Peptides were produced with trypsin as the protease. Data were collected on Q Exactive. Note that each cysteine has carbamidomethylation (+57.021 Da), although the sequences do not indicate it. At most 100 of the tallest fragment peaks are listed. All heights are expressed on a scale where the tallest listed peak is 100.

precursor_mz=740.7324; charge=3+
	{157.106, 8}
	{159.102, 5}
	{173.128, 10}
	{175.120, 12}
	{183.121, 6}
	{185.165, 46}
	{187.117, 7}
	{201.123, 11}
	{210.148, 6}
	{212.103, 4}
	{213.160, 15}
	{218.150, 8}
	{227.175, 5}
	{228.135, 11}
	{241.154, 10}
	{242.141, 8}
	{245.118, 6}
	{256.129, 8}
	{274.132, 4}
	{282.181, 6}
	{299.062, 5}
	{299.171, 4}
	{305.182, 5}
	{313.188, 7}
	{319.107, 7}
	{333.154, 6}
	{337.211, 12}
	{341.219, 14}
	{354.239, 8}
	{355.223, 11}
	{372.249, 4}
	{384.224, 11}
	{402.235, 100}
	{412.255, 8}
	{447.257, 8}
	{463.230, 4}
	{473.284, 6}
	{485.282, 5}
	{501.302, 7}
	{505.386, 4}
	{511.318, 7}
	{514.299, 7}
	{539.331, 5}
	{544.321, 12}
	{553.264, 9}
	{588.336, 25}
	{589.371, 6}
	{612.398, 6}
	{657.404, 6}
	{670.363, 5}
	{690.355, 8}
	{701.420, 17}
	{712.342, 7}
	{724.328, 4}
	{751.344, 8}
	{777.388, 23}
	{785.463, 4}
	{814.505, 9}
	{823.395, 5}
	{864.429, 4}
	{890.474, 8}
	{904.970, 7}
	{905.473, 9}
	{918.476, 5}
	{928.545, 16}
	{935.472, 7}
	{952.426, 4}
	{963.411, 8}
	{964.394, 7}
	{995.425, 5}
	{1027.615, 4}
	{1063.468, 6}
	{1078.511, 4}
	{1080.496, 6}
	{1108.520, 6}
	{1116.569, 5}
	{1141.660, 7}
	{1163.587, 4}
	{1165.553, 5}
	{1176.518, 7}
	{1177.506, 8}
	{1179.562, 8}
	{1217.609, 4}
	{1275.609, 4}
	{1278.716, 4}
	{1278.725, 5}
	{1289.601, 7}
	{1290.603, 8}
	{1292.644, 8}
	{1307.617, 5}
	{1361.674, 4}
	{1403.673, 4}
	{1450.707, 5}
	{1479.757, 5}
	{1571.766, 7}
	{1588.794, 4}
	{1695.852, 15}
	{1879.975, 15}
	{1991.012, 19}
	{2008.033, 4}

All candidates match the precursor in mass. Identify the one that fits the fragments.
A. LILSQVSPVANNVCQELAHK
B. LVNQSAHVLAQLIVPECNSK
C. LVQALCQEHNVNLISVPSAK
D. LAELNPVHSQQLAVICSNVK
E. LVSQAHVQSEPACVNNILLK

C, LVQALCQEHNVNLISVPSAK. The b and y ions that match come to 3 for A, 2 for B, 19 for C, 3 for D and 3 for E.

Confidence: 99%
Fragment ions: a(2) (185.165), y(2)-NH3 (201.123), b(2) (213.160), y(2) (218.150), LI internal (227.175), VQ internal (228.135), PSA internal (256.129), VQA internal (299.171), y(3) (305.182), QAL internal (313.188), b(3) (341.219), y(4)-H2O (384.224), y(4) (402.235), b(4) (412.255), y(5) (501.302), y(6) (588.336), y(7) (701.420), y(8) (814.505), y(16)^2 (904.970), y(16)^2 13C (905.473), y(9) (928.545), y(10) (1027.615), y(11) (1141.660), b(11)-NH3 (1275.609), y(12) (1278.716), b(11) (1292.644), y(15) (1695.852), y(17) (1879.975), y(18)-NH3 (1991.012), y(18) (2008.033)